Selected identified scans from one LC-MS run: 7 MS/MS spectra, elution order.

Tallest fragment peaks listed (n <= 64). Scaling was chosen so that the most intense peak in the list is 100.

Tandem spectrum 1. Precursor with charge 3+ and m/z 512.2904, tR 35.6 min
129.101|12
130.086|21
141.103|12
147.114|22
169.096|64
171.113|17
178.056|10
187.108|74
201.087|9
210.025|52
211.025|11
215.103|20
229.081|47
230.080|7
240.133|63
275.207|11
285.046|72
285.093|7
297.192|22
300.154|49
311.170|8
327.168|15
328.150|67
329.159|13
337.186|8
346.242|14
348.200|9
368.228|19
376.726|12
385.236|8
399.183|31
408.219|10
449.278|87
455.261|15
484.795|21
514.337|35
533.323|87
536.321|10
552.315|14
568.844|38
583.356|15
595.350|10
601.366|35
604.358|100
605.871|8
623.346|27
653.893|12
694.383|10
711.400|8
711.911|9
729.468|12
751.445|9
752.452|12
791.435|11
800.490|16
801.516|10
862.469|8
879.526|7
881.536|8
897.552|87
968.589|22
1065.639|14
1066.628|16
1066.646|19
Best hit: [Acetyl]-ADVAAPAPAKSPAAKK
How sure: 0.99
Ion assignments:
  604.36 y13^2
  897.55 y9
  533.32 y11^2
  449.28 y9^2
  187.11 int DV-CO
  328.15 b3
  169.10 int AP
  240.13 int AAP
  300.15 a3
  229.08 b2
  568.84 y12^2
  514.34 y5
  601.37 y6
  399.18 b4
  968.59 y10
  147.11 y1
  297.19 int PAK
  130.09 y1-NH3
  484.80 y10^2
  215.10 int DV
  368.23 int APAK
  171.11 int VA
  800.49 y8
  583.36 y6-H2O
  327.17 int SPAA
  1065.64 y11
  346.24 y3
  552.32 int PAPAKS
  729.47 y7
  653.89 y14^2
  141.10 int AP-CO
  129.10 y1-H2O
  275.21 y2
  595.35 y13-H2O^2
  201.09 a2
  337.19 int APAP
  311.17 int AAPA
  711.40 y15^2
  879.53 y9-H2O

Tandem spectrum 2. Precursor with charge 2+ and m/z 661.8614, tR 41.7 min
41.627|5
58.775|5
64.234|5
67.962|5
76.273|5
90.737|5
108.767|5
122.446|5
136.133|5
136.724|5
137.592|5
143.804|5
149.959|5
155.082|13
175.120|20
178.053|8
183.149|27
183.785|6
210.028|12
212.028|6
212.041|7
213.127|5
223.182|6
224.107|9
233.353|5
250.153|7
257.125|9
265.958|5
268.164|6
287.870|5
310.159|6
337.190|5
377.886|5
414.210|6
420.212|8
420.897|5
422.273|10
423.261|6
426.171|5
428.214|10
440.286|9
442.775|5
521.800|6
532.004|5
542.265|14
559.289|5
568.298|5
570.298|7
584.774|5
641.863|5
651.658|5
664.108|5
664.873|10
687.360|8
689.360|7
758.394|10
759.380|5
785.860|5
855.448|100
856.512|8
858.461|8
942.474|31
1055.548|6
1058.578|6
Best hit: LGPLSPAQQQQR
How sure: 0.99
Ion assignments:
  855.45 y7
  942.47 y8
  175.12 y1
  542.27 y4-NH3
  758.39 y6
  687.36 y5
  250.15 b3-H2O
  268.16 b3
  414.21 y3-NH3
  1055.55 y9
  568.30 y10-NH3^2
  559.29 y4

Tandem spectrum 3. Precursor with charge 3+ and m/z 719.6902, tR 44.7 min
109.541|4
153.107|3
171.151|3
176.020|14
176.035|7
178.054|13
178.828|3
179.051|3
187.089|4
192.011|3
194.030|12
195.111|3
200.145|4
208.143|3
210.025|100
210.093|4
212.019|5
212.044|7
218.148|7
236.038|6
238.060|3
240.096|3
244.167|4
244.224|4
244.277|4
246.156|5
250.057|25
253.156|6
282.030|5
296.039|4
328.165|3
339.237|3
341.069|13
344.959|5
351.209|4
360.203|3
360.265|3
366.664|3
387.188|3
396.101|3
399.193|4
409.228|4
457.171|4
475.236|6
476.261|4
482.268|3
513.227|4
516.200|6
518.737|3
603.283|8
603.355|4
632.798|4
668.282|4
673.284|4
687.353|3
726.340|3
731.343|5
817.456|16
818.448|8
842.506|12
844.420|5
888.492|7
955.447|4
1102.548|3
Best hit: AKQETDAQAIQELQQDNAR
How sure: 0.90
Ion assignments:
  603.28 y5
  246.16 y2
  731.34 y6
  844.42 y7
  955.45 y8-H2O
  726.34 b7-H2O
  360.20 y3

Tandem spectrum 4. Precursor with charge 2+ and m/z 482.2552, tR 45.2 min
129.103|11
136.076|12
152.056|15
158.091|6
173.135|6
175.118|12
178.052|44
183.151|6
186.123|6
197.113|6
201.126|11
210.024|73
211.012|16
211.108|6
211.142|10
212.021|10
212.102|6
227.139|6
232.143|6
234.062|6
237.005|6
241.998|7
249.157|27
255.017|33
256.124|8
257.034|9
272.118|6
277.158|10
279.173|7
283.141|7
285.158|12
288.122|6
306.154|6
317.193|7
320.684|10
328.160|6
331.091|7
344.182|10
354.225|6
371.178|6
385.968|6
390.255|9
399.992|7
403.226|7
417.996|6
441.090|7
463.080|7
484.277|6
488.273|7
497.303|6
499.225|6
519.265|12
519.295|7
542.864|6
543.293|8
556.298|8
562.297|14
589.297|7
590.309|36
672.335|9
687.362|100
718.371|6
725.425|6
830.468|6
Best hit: IYPANVMR
How sure: 0.98
Ion assignments:
  687.36 y6
  590.31 y5
  249.16 a2
  136.08 Imm-Y
  519.27 y4
  175.12 y1
  344.18 y6^2
  277.16 b2
  283.14 int PAN
  158.09 y1-NH3
  306.15 y2

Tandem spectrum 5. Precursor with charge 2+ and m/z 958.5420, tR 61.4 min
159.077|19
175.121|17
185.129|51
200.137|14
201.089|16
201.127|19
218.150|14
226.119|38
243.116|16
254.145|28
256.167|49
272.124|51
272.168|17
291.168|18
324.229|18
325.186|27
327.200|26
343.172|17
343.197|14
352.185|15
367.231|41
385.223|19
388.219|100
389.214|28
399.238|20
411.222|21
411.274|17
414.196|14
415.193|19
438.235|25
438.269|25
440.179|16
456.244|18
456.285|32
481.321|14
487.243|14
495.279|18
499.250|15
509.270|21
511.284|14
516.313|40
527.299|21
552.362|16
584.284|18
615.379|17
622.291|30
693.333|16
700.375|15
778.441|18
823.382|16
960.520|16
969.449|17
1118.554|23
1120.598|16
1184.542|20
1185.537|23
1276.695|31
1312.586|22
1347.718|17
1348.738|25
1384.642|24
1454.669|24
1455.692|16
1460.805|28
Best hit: LAASILAGVDNIYVKPGSK
How sure: 0.99
Ion assignments:
  388.22 y4
  185.13 b2
  272.12 int GVD
  256.17 b3
  516.31 y5
  456.29 b5
  1276.70 y12
  1460.81 y14
  325.19 b4-H2O
  438.27 b5-H2O
  778.44 y7
  291.17 y3
  1347.72 y13
  615.38 y6
  1120.60 y10
  343.20 b4

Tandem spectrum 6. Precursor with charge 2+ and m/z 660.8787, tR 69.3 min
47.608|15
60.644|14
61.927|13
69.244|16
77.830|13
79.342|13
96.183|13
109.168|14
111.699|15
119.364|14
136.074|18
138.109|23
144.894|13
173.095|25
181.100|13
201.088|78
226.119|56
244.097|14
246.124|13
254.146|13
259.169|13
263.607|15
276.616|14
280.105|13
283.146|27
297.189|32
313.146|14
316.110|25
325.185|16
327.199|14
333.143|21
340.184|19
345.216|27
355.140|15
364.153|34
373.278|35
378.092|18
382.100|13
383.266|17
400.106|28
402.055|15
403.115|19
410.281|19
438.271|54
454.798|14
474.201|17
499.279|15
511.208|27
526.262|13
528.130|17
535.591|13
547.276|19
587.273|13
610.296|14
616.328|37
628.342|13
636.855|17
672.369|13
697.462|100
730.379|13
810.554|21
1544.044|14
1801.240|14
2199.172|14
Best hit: AEYFIPAGVLLK
How sure: 0.90
Ion assignments:
  697.46 y7
  201.09 b2
  226.12 int PAG
  438.27 int PAGVL
  373.28 y3
  364.15 b3
  173.10 a2
  810.55 y8
  136.07 Imm-Y
  383.27 int GVLL
  325.19 int PAGV

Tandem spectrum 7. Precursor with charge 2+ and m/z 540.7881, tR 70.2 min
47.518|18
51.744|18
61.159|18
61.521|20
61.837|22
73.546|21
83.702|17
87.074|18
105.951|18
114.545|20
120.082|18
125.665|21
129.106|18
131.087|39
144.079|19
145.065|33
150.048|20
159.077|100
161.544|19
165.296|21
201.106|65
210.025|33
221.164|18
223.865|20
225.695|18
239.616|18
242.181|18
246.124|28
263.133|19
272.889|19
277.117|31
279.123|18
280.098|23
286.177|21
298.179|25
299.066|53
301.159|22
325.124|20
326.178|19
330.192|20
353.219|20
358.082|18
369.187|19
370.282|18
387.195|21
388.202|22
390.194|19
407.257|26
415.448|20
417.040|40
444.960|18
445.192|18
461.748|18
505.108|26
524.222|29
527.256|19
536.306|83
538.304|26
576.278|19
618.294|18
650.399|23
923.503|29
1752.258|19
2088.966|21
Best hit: TGSWLEFLK
How sure: 0.85
Ion assignments:
  159.08 b2
  536.31 y4
  407.26 y3
  527.26 b5-H2O
  461.75 y7^2
  120.08 Imm-F

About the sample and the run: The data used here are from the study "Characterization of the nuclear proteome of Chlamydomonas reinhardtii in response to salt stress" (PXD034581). The sample material stems from Chlamydomonas reinhardtii. The study examines how the green alga Chlamydomonas reinhardtii adapts to moderate salt stress, which raises neutral lipid content without slowing growth. Exponential-phase cultures were given 0.1 M NaCl or plain TAP medium for 24 hours, and the nuclear proteome was compared in three biological replicates per condition. The digest was prepared with trypsin. These spectra were measured on maXis.